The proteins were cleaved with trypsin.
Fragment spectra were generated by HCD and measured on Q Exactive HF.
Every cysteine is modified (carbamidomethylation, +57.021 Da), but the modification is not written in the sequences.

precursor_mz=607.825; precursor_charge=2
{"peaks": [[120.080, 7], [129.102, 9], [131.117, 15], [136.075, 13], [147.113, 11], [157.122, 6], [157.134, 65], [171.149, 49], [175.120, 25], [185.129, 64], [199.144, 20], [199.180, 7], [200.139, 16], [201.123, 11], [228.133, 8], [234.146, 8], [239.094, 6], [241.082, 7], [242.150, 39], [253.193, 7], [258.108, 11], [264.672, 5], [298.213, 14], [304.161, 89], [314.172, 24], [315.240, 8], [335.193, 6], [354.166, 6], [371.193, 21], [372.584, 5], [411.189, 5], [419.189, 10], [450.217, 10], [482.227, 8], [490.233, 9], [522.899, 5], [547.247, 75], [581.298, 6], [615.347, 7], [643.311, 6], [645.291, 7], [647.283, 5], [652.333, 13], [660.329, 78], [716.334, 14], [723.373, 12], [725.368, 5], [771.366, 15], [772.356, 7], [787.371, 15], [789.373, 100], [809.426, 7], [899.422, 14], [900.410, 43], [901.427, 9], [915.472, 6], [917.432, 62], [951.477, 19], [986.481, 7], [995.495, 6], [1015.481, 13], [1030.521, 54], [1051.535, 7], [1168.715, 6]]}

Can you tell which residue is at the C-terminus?
Arginine, symbol R.

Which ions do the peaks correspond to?
175.120 y1+ | 304.161 y2+ | 419.189 y3+ | 490.233 y4+ | 547.247 y5+ | 660.329 y6+ | 789.373 y7+ | 917.432 y8+ | 1030.521 y9+ | 185.129 b2+ | 298.213 b3+ | 643.311 y6-NH3+ | 771.366 y7-H2O+ | 772.356 y7-NH3+ | 899.422 y8-H2O+ | 900.410 y8-NH3+ | 450.217 y8-H2O++ | 157.134 a2+ | 242.150 int LQ | 258.108 int QE | 371.193 int LQE

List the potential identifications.
#1 ALLQELGADER (confidence 99%)

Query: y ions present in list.
y1, y2, y3, y4, y5, y6, y7, y8 and y9.

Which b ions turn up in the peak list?
b2 and b3.

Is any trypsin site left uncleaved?
None were missed.

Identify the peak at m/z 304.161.
You are looking at y2+ at m/z 304.161, which corresponds to the last 2 residues (ER), charge 1+.